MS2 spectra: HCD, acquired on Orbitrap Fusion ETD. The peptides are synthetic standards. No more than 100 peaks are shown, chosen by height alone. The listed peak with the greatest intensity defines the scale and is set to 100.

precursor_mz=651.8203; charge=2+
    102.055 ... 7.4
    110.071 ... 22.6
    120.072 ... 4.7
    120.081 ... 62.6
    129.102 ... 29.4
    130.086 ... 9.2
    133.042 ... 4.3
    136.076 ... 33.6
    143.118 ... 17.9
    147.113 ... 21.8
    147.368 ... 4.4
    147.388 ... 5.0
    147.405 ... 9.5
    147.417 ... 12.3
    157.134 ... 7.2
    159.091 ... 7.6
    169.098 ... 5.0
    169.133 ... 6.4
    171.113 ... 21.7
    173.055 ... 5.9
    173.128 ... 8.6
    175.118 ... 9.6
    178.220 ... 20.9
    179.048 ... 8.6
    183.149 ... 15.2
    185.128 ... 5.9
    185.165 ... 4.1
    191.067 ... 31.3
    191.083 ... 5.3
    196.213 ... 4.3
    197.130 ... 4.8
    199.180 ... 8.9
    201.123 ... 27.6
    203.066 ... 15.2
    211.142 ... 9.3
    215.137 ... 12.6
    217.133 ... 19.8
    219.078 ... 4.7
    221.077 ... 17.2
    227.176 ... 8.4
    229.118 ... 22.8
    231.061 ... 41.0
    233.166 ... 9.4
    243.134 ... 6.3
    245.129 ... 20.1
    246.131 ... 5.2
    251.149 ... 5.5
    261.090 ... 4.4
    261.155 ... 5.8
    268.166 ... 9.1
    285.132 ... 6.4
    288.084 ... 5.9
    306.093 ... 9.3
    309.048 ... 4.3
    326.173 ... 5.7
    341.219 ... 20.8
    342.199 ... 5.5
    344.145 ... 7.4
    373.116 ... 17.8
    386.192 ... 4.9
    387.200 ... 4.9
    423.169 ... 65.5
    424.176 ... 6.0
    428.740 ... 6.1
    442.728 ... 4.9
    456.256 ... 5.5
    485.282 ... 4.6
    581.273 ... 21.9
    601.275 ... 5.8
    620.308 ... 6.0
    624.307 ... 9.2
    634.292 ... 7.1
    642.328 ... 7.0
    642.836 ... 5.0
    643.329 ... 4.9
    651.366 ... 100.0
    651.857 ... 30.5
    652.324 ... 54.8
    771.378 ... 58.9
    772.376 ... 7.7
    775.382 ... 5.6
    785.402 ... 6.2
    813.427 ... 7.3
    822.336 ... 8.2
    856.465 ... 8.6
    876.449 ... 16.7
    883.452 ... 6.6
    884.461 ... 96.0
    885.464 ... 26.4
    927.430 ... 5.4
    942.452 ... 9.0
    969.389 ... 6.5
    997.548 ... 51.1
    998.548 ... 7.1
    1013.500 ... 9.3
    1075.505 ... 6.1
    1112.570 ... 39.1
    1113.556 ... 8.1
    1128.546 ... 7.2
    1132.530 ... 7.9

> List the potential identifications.
VAERWELLDDG - 99%

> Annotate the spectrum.
884.461 (b7) | 771.378 (b6) | 997.548 (b8) | 1112.570 (b9) | 191.067 (y2) | 885.464 (b7+i) | 171.113 (b2) | 143.118 (a2) | 306.093 (y3) | 856.465 (a7) | 1113.556 (b9+i) | 1132.530 (y9) | 772.376 (b6+i) | 159.091 (immonium W) | 344.145 (internal LDD) | 102.055 (immonium E) | 998.548 (b8+i) | 642.328 (b5) | 288.084 (y3-H2O) | 173.055 (y2-H2O) | 601.275 (internal ERWE) | 342.199 (internal LLD) | 456.256 (b4) | 442.728 (b7^2) | 386.192 (b6^2) | 643.329 (b5+i)

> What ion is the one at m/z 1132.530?
You are looking at y9 at m/z 1132.530, which corresponds to the last 9 residues (ERWELLDDG), charge 1+.

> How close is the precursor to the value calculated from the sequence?
Compared with the calculated m/z (651.8199), the error amounts to +0.7 ppm.